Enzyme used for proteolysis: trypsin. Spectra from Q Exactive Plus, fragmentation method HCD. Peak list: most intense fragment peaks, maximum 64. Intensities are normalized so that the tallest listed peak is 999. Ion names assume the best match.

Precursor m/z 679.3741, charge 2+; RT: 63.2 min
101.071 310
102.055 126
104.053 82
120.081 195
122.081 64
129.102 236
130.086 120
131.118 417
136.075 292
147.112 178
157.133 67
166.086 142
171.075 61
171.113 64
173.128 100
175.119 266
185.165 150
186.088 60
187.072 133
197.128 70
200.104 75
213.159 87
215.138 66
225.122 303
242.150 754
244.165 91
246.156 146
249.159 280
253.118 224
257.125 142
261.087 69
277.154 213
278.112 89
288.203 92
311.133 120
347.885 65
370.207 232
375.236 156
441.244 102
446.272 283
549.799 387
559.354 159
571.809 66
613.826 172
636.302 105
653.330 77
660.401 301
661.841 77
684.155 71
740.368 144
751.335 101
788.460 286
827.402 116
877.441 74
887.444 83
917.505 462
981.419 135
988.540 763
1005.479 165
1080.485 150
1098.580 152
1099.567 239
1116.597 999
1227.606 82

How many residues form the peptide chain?
It has 12 residues.

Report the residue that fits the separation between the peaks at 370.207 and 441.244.
It works out to 71.037, which fits alanine (A) (residue mass 71.037).

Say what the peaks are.
* 101.071 = imm Q
* 102.055 = imm E
* 175.119 = y1
* 197.128 = internal TL-H2O
* 200.104 = internal QA
* 215.138 = internal TL
* 225.122 = b2-NH3
* 242.150 = b2
* 257.125 = internal QQ
* 288.203 = y2
* 370.207 = b3
* 375.236 = y3
* 441.244 = b4
* 446.272 = y4
* 549.799 = y10-H2O 2+
* 559.354 = y5
* 613.826 = y11-H2O 2+
* 660.401 = y6
* 788.460 = y7
* 917.505 = y8
* 988.540 = y9
* 1098.580 = y10-H2O
* 1099.567 = y10-NH3
* 1116.597 = y10

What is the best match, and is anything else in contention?
LQQAEQTLASLR [confident]

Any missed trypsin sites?
No missed sites.

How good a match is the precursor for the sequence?
We calculate m/z 679.3753, so the error is -1.8 ppm.